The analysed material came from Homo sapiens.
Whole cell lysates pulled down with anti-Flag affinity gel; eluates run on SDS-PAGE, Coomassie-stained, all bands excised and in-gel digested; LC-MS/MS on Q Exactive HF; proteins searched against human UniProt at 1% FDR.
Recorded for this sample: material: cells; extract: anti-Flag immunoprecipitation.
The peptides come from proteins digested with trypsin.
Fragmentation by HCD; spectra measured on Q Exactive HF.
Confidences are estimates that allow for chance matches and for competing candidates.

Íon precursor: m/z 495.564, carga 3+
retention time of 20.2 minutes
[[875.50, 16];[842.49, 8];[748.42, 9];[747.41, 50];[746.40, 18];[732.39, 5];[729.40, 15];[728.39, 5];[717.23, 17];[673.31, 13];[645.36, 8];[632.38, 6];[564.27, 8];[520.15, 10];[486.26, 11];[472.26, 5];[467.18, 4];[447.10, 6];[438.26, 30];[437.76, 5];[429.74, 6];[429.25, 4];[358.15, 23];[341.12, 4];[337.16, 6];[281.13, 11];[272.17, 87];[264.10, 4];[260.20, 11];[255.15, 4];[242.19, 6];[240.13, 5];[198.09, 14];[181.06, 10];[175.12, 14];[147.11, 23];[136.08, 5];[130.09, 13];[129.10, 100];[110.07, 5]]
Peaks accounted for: 147.11: y1 | 673.31: y6 | 337.16: y6++ | 564.27: y10++ | 358.15: b2 | 129.10: y1-H2O | 130.09: y1-NH3 | 110.07: immonium H | 136.08: immonium Y
Matches:
- [Carbamidomethyl]-YHPDKNPNEGEK [0.20]
- YH[Carbamidomethyl]PDKNPNEGEK [0.20]
The site of the modification is ambiguous.